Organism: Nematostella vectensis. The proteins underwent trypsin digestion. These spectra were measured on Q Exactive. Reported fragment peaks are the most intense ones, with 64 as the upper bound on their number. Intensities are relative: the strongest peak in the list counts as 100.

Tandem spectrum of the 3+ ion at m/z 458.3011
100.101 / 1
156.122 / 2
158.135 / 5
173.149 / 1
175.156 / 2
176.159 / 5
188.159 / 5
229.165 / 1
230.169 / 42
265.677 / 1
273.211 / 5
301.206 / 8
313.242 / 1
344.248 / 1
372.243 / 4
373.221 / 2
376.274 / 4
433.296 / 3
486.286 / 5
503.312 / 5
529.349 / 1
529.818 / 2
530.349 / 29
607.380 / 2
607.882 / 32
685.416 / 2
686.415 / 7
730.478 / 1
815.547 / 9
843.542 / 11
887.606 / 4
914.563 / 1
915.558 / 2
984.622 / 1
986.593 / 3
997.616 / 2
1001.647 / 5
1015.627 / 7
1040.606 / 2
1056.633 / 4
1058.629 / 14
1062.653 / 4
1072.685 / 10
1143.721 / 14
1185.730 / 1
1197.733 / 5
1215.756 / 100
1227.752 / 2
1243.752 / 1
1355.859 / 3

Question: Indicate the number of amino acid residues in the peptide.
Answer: 7 residues.

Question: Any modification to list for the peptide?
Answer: Yes, it has a TMT 6/10/11-plex tag on the N-terminus, a TMT 6/10/11-plex tag on K4 and a TMT 6/10/11-plex tag on K7.

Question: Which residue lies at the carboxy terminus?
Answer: It is lysine (K).

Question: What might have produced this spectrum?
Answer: [TMT6plex]-AANK[TMT6plex]PGK[TMT6plex]
How sure: 99%

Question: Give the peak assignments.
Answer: 376.27 [y1], 433.30 [y2], 530.35 [y3], 265.68 [y3^2], 887.61 [y4], 1001.65 [y5], 1072.69 [y6], 301.21 [b1], 372.24 [b2], 486.29 [b3], 843.54 [b4], 997.62 [b6], 984.62 [y5-NH3], 273.21 [a1], 344.25 [a2], 815.55 [a4], 230.17 [whole tag]

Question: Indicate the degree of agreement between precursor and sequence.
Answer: Expected m/z 458.3008; deviation +0.6 ppm.